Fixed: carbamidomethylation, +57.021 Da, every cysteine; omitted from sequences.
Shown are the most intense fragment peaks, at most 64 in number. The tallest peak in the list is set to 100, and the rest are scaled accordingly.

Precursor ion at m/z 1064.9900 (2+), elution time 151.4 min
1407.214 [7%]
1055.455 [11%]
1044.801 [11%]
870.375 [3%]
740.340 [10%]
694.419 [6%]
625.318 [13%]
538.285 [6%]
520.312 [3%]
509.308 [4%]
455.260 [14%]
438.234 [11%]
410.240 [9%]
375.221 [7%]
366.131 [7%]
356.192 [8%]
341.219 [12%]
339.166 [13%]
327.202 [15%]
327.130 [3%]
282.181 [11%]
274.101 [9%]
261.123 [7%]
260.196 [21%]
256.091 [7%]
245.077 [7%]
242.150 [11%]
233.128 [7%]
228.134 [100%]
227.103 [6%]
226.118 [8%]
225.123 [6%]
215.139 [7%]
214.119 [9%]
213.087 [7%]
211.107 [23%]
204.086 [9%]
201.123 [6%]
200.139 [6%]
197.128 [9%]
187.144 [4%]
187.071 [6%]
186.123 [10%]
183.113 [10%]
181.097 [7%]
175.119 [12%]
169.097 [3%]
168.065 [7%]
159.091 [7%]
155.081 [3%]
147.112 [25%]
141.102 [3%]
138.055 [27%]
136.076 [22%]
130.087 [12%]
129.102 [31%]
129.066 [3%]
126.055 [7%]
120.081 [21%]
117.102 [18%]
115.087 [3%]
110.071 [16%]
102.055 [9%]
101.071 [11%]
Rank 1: VQLNVFDEQGEEDSYDLK via the M+1 peak [90%]
Chemical formula: C92H138N22O36
Theoretical neutral mass: 2126.9644 Da
Explained intensity: 60%
Species: Homo sapiens
Stretches of unproven order: V1-Q2, V5-Q9, G10-E12
Identified fragments:
- imm(Q), 101.071
- imm(E), 102.055
- imm(F), 120.081
- y1-H2O, 129.102
- y1-NH3, 130.087
- imm(Y), 136.076
- y1, 147.112
- internal-NV-CO, 186.123
- internal-GE, 187.071
- a2, 200.139
- b2-NH3, 211.107
- internal-NV, 214.119
- b2, 228.134
- internal-QL, 242.150
- internal-DE, 245.077
- y2, 260.196
- internal-LNV, 327.202
- b3, 341.219
- internal-QLN, 356.192
- internal-DSY, 366.131
- y3, 375.221
- b4-NH3, 438.234
- b4, 455.260
- y4, 538.285
- y5, 625.318
- y6, 740.340
- y9, 1055.455

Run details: Organism of origin: Homo sapiens. Sample conditions: material: primary fibroblasts; treatment: untreated control; extract: cytoplasmic fraction; method: LC-MS/MS data-dependent, Q Exactive, label-free. Proteolysis: trypsin. Precursors were fragmented using HCD.